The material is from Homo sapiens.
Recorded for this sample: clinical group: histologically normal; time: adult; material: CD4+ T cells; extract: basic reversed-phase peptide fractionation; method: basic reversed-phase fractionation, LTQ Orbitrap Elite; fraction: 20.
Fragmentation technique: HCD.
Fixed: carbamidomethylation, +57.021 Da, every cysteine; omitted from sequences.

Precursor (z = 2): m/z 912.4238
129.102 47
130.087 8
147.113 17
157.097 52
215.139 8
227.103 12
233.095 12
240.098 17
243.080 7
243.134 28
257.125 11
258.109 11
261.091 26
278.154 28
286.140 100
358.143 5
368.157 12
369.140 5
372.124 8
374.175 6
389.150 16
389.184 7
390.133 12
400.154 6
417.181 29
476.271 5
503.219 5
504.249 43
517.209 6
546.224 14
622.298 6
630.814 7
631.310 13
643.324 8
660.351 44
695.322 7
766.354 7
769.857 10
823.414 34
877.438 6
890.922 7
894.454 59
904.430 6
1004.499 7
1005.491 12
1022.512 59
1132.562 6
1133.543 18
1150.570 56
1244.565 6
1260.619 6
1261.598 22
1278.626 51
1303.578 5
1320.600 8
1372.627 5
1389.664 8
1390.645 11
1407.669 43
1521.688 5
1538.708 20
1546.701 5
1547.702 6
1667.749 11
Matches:
  (+43.01)-LEMEQQQAYRPEMK - 99%
Modifications: carbamylation on the N-terminus
Share of listed intensity explained: 89%
Protein's organism: Homo sapiens
Measured neutral mass: 1822.833 Da
Order taken from the database: P11-E12
Annotated peaks:
mz,ion
286.14,b2
894.45,y7
1022.51,y8
1150.57,y9
157.10,b1
1278.63,y10
129.10,a1
660.35,y5
1407.67,y11
504.25,y4
823.41,y6
417.18,b3
278.15,y2
261.09,int EM
1261.60,y10-17
1538.71,y12
1133.54,y9-17
240.10,int EQ-18
147.11,y1
389.15,int MEQ
546.22,b4
631.31,y10-17^2+
1005.49,y8-17
227.10,int PE
390.13,int EME
233.10,int EM-28
258.11,int EQ
257.13,int QQ
1390.65,y11-17
1667.75,y13
769.86,y12^2+
643.32,y5-17
1389.66,y11-18
372.12,int EME-18
1320.60,b10
130.09,y1-17
389.18,a3
243.08,int EM-18
1004.50,y8-18
630.81,y10-18^2+
1132.56,y9-18
517.21,int MEQQ
1260.62,y10-18
1547.70,b12 isotope
1521.69,y12-17
1303.58,b10-17
1546.70,b12
358.14,int PEM